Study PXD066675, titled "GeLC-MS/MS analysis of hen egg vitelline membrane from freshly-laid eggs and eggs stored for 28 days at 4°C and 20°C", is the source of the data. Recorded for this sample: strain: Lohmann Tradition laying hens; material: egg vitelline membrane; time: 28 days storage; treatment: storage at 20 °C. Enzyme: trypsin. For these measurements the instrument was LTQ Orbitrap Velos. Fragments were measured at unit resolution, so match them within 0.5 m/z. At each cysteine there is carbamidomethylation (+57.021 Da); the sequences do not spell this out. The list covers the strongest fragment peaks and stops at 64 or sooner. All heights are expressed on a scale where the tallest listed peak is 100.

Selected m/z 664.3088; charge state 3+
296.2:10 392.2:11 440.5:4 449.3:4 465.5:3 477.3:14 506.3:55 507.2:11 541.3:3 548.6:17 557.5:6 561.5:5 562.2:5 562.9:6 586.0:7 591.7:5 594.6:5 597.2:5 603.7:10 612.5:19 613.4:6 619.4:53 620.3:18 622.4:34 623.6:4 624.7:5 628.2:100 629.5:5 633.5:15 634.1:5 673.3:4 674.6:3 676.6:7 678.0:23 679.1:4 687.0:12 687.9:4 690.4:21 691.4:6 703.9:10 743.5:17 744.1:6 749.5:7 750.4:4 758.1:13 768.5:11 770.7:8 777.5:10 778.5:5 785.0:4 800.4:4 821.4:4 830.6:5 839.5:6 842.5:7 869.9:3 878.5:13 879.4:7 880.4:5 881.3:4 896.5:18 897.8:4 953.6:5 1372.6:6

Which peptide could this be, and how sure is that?
1) VTLYYQQGCTSALNCGR	almost certain, 99%

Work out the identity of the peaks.
392.2: y3
506.3: y4
619.4: y5
690.4: y6
777.5: y7
878.5: y8
612.5: y11(2+)
758.1: y13(2+)
839.5: y14(2+)
768.5: b6
896.5: b7
953.6: b8
557.5: b9(2+)
1372.6: b12
687.0: b12(2+)
743.5: b13(2+)
800.4: b14(2+)
673.3: y6-17
296.2: b3-18
622.4: b5-18
678.0: b12-18(2+)
477.3: b4 or b8(2+)
548.6: y10(2+) or b9-18(2+)
507.2: y4+i
620.3: y5+i
691.4: y6+i
778.5: y7+i

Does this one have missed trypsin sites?
No site was missed.

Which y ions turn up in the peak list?
y3, y4, y5, y6, y7, y8, y11, y13 and y14.

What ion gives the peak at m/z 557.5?
The peak at m/z 557.5 is the ion b9(2+), which here means the first 9 residues (VTLYYQQGC), charge 2+.